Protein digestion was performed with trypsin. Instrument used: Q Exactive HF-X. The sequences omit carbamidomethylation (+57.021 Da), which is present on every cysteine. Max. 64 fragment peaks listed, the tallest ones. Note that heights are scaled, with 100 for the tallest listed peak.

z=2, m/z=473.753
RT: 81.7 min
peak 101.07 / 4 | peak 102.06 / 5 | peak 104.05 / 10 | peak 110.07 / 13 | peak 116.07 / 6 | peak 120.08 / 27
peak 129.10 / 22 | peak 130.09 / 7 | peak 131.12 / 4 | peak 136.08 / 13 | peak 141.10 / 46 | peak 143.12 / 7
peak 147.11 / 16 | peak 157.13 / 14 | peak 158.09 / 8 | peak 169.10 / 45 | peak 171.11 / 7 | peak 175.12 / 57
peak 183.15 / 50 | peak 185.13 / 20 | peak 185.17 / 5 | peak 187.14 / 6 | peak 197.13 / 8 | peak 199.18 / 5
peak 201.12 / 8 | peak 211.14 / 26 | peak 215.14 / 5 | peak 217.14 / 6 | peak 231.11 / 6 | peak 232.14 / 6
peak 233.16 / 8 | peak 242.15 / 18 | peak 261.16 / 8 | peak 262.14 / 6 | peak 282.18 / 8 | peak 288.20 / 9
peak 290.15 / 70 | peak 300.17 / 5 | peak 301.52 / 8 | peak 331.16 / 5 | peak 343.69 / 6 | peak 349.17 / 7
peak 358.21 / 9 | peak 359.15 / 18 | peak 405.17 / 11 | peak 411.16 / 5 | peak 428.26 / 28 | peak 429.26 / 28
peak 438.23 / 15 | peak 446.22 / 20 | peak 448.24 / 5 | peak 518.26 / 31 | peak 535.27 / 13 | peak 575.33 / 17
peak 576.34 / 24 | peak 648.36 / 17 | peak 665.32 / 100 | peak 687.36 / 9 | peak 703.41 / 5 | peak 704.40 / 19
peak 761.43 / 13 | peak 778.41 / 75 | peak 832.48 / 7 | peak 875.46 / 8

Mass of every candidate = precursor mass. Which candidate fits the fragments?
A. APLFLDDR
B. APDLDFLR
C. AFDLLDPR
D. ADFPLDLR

Candidate A, APLFLDDR. Matches among the b and y ions: 10 for A, 6 for B, 3 for C and 4 for D.

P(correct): 99%
Peaks accounted for:
| m/z | ion |
|---|---|
| 120.08 | F immonium |
| 141.10 | a2 |
| 158.09 | y1-NH3 |
| 169.10 | b2 |
| 175.12 | y1 |
| 183.15 | PL-CO internal |
| 211.14 | PL internal |
| 233.16 | LF-CO internal |
| 261.16 | LF internal |
| 282.18 | b3 |
| 290.15 | y2 |
| 358.21 | PLF internal |
| 405.17 | y3 |
| 438.23 | y7 2+ |
| 518.26 | y4 |
| 665.32 | y5 |
| 778.41 | y6 |
| 875.46 | y7 |